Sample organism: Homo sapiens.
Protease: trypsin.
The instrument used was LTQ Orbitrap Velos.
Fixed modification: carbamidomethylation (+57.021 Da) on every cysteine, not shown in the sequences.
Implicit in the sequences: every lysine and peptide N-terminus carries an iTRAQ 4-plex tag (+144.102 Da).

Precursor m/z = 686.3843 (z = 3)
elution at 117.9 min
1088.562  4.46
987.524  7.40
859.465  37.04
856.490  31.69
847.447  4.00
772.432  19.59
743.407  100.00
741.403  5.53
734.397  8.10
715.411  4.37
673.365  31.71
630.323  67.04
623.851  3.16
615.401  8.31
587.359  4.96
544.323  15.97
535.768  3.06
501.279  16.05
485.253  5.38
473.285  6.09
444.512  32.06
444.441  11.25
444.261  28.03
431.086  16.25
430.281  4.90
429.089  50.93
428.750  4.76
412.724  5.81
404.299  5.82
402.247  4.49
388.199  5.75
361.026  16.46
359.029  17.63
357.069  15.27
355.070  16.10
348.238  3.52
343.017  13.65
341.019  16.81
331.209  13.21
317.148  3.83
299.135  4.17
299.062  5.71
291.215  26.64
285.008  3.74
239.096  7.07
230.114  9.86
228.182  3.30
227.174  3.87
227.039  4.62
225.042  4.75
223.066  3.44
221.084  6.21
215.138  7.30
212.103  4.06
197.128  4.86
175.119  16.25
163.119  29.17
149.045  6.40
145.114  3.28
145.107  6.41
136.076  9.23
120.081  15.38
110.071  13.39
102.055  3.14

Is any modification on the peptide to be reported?
No modification to report.

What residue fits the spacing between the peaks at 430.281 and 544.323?
Spacing 114.042 -> asparagine (N), residue mass 114.043.

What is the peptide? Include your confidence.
{"ENLELILTQSVENVGVR": "confident"}

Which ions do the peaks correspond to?
102.055,E immonium
175.119,y(1)
197.128,internal LT-H2O
212.103,internal TQ-H2O
215.138,internal LT
227.174,internal LI
230.114,internal TQ
299.135,internal TQS-H2O
317.148,internal TQS
331.209,y(3)
388.199,b(2)
430.281,y(4)
473.285,a(3)
501.279,b(3)
544.323,y(5)
630.323,b(4)
673.365,y(6)
715.411,a(5)
743.407,b(5)
772.432,y(7)
856.490,b(6)
859.465,y(8)
987.524,y(9)
1088.562,y(10)

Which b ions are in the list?
b2, b3, b4, b5 and b6.